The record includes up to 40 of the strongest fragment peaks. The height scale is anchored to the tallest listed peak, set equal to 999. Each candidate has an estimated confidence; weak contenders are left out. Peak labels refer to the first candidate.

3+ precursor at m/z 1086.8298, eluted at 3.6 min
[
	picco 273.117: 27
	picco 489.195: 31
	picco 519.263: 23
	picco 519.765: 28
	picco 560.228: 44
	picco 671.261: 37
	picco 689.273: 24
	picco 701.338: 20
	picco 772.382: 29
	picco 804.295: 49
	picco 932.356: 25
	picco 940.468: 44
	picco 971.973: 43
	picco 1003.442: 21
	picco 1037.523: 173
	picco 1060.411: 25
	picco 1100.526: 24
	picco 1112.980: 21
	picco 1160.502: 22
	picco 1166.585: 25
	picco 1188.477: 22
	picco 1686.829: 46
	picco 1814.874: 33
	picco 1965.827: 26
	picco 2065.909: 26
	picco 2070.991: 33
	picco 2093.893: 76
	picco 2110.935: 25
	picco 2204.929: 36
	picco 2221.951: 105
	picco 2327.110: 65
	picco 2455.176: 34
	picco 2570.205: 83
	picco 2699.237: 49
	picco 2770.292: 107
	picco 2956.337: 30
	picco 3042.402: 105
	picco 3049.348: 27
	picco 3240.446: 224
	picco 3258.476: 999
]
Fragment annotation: {"701.34": "y7", "772.38": "y8 +A", "940.47": "y10 +PA", "1037.52": "y11 +P", "519.26": "y11^2+", "1686.83": "y16", "1814.87": "y17 +Q", "971.97": "y18^2+ +Q", "2070.99": "y19 +Q", "2327.11": "y21 +QQ", "2455.18": "y22 +Q", "2570.21": "y23 +D", "2699.24": "y24 +E", "2770.29": "y25 +A", "3042.40": "y28 +SGQ", "489.20": "b5", "560.23": "b6 +A", "689.27": "b7 +E", "804.30": "b8 +D", "932.36": "b9 +Q", "1060.41": "b10 +Q", "1188.48": "b11 +Q", "1965.83": "b17", "2093.89": "b18 +Q", "2221.95": "b19 +Q", "671.26": "b7-18", "2204.93": "b19-17", "3258.48": "p", "273.12": "SGQ internal", "519.77": "y11^2+ 13C"}
Rank 1: SESGQAEDQQQQQQHQQQQPPAAAEGEAPK, 0.99
Calculated monoisotopic mass: 3257.4570 Da | Precursor mass error: +3.3 ppm | Cleavages seen: 17 of 29 | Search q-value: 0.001 | Specificity: one end was not made by the enzyme

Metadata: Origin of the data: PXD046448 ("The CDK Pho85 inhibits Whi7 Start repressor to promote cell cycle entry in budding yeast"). Source organism: Saccharomyces cerevisiae. Experimental condition: genotype: pho85 deletion; method: TiO2 phospho enrichment, timsTOF Flex ddaPASEF. Digestion of the proteins employed trypsin.